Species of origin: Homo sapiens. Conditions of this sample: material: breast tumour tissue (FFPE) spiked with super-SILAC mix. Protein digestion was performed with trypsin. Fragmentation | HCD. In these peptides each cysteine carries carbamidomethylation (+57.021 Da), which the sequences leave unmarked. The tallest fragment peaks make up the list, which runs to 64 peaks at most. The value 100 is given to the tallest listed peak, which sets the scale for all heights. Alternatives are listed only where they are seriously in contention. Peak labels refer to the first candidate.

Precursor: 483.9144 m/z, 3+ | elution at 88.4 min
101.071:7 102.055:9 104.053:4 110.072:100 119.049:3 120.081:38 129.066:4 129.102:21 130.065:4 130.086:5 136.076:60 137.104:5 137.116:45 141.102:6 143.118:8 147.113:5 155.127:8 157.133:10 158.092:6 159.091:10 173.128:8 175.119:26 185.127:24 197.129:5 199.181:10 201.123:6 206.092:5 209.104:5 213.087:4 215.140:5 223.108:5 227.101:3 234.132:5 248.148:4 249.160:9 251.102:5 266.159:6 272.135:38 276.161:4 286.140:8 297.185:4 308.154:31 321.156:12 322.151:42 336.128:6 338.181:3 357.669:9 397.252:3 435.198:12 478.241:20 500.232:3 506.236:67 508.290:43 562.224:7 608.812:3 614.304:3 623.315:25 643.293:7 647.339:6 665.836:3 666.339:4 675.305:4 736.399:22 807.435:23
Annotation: 110.072: immonium H, 136.076: immonium Y, 157.133: internal AL-CO, 158.092: y1-NH3, 175.119: y1, 185.127: internal AL, 209.104: internal AH, 272.135: b2, 286.140: internal LDG, 321.156: y2-NH3, 322.151: b5^2+, 338.181: y2, 357.669: b6^2+, 435.198: b3, 478.241: precursor-NH3^3+, 500.232: b9^2+, 506.236: b4, 508.290: y4, 623.315: y5, 643.293: b5, 736.399: y6, 807.435: y7
Suggested sequence: RN(deam)YAHALDGLYR
Estimated confidence: confident, 99%
Close rivals: -
Chemical formula: C64H96N20O19 | Calculated mass: 1448.7161 Da | Mass error: +3.7 ppm | Bonds covered: 10 of 11 | Organism: Homo sapiens | Stretches of unproven order: R1-N2